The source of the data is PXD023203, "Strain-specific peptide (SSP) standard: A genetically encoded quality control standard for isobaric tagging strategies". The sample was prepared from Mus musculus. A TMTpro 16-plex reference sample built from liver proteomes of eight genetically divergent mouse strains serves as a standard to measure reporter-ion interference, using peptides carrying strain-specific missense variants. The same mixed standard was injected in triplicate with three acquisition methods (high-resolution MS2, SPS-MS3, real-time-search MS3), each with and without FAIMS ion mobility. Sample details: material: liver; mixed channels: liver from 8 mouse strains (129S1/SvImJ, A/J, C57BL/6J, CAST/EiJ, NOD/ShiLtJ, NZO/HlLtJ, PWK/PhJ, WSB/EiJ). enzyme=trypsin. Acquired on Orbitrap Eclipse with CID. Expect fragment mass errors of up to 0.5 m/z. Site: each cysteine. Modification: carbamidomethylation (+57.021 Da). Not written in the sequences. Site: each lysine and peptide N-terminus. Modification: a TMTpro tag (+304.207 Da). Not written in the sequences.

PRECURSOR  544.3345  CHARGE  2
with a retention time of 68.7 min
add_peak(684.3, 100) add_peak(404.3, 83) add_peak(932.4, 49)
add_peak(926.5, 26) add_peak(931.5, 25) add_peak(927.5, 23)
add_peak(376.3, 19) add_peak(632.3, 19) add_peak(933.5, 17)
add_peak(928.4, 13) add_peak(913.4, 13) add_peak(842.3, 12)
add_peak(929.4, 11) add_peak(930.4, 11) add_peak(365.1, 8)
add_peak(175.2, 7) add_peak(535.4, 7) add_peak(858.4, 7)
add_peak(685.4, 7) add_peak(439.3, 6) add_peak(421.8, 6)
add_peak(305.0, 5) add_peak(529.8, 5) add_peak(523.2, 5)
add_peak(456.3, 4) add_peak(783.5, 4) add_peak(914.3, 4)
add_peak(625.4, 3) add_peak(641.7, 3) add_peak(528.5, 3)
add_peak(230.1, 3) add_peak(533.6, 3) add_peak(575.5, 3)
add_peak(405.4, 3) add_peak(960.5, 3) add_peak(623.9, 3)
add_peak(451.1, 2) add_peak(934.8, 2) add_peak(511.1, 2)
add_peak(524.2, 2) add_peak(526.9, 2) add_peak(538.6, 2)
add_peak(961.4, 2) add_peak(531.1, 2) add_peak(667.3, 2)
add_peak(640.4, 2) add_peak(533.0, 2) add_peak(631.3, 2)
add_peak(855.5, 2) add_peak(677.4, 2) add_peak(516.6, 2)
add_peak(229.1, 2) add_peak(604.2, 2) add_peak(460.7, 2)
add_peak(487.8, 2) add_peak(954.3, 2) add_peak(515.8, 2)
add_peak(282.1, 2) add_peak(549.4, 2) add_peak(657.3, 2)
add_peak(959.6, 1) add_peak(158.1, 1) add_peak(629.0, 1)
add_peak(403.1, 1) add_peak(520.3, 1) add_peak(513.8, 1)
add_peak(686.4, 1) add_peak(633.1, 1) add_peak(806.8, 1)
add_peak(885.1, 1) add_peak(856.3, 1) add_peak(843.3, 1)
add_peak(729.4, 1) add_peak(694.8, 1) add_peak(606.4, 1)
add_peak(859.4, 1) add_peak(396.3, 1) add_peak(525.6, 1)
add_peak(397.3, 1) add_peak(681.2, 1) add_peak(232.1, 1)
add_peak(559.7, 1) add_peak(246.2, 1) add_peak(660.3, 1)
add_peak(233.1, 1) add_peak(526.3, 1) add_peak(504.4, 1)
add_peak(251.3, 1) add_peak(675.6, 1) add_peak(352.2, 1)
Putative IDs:
1. VPMPLAR | likely
Observed mass: 1086.654 Da
Peak assignments:
684.3: y6
404.3: b1
376.3: a1
632.3: b3
913.4: b6
842.3: b5
535.4: p-H2O^2+
685.4: y6 isotope
439.3: y4-NH3
456.3: y4
914.3: b6 isotope
405.4: b1 isotope
633.1: b3 isotope
843.3: b5 isotope